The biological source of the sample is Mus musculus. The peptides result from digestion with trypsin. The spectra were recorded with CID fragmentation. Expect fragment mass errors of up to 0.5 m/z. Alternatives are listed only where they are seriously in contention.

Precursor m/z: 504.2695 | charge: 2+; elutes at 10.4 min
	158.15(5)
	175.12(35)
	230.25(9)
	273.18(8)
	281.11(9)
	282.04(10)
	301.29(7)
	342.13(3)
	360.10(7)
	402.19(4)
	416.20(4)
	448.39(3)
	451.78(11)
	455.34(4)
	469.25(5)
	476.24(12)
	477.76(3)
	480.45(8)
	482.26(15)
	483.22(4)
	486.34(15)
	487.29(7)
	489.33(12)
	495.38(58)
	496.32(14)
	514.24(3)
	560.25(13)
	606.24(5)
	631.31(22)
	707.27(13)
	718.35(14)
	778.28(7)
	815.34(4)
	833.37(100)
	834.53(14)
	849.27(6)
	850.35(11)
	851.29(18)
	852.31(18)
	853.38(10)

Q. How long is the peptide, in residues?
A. Number of residues: 8.

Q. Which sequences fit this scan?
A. [TMT6plex]-ATSAASDR - 99%

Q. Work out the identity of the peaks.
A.
833.37: b7
495.38: prec-H2O^2
175.12: y1
631.31: b5
718.35: b6
834.53: b7 iso1
560.25: b4
707.27: y7
489.33: b3
273.18: a1
301.29: b1
360.10: y3-NH3
158.15: y1-NH3
606.24: y6
402.19: b2
815.34: b7-H2O